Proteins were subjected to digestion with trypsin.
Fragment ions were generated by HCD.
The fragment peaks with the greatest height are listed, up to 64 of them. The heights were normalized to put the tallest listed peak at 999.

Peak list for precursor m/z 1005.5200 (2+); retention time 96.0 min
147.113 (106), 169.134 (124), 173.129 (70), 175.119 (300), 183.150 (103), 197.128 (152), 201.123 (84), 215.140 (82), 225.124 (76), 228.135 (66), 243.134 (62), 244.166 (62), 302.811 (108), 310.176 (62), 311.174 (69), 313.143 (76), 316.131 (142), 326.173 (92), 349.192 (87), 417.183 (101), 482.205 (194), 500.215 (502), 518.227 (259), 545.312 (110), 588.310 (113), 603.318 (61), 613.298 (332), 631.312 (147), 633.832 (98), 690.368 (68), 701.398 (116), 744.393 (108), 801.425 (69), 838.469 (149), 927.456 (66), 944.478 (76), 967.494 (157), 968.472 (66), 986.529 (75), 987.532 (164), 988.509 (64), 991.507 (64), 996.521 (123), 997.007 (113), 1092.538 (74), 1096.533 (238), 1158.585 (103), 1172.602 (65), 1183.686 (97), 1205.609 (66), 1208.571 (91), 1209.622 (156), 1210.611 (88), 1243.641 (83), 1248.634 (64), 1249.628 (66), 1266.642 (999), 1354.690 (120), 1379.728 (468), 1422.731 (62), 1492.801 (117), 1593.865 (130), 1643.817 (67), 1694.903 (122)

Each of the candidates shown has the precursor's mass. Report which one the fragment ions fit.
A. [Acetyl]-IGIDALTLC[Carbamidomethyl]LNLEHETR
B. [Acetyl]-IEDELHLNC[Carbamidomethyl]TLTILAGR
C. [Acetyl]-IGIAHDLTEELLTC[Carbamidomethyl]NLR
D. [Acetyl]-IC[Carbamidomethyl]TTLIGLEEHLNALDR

D: [Acetyl]-IC[Carbamidomethyl]TTLIGLEEHLNALDR. Matched b and y ions per candidate: 1 for A, 1 for B, 2 for C and 22 for D.

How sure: 0.90
Assignments: y11+ 1266.64; b4-H2O+ 500.22; y12+ 1379.73; b5-H2O+ 613.30; y1+ 175.12; b4+ 518.23; y9+ 1096.53; y8+ 967.49; y10+ 1209.62; int(TL-H2O) 197.13; y7+ 838.47; b5+ 631.31; b2+ 316.13; y14+ 1593.87; precursor-H2O++ 996.52; y15+ 1694.90; y13+ 1492.80; y6+ 701.40; y5+ 588.31; precursor-NH3++ 997.01; b6+ 744.39; b3+ 417.18; y11++ 633.83; int(TL) 215.14; int(LE-H2O) 225.12; b7+ 801.43; y12++ 690.37; int(LN) 228.14; y11-NH3+ 1249.63; b10+ 1172.60; y11-H2O+ 1248.63; int(LE) 243.13; b12+ 1422.73; a5+ 603.32